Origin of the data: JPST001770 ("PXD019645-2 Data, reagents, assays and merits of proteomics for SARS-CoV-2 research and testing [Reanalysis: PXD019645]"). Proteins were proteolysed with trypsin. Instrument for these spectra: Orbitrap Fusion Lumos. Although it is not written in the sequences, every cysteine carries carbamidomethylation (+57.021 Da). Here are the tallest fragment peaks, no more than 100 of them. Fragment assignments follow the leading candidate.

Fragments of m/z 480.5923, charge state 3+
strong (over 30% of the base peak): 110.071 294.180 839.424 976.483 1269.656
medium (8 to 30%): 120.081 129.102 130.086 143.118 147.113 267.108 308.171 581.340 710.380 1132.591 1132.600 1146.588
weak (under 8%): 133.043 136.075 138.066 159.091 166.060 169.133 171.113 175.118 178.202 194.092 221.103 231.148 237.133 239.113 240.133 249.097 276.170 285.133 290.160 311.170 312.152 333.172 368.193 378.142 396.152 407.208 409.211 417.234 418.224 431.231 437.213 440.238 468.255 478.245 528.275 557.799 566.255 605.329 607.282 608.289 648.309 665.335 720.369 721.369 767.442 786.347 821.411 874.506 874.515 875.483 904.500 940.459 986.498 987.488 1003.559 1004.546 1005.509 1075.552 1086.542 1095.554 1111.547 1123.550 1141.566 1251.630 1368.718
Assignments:
m/z 147.11: y1
m/z 294.18: y2
m/z 409.21: y3
m/z 605.33: y5
m/z 874.52: y7
m/z 1003.56: y8
m/z 1132.60: y9
m/z 1269.66: y10
m/z 1368.72: y11
m/z 171.11: b2
m/z 308.17: b3
m/z 437.21: b4
m/z 566.26: b5
m/z 418.22: b7 2+
m/z 1146.59: b10
m/z 129.10: y1-H2O
m/z 130.09: y1-NH3
m/z 276.17: y2-H2O
m/z 557.80: y9-H2O 2+
m/z 290.16: b3-H2O
m/z 143.12: a2
m/z 237.13: VH internal
m/z 239.11: HE-CO internal
m/z 249.10: HE-H2O internal
m/z 267.11: HE internal
m/z 378.14: HEE-H2O internal
m/z 396.15: HEE internal
m/z 468.26: RPVD internal
m/z 528.28: EEIR internal
m/z 110.07: imm(H)
m/z 120.08: imm(F)
Candidate sequences: {"AVHEEIRPVDFK": "99%"}
Mods: none | Calculated mass: 1438.7569 Da | Matched intensity: 53% | Backbone bonds with an ion: 9 of 11 | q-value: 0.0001 | Measured neutral mass: 1438.755 Da | Order not shown by the fragments: I6-R7, P8-V9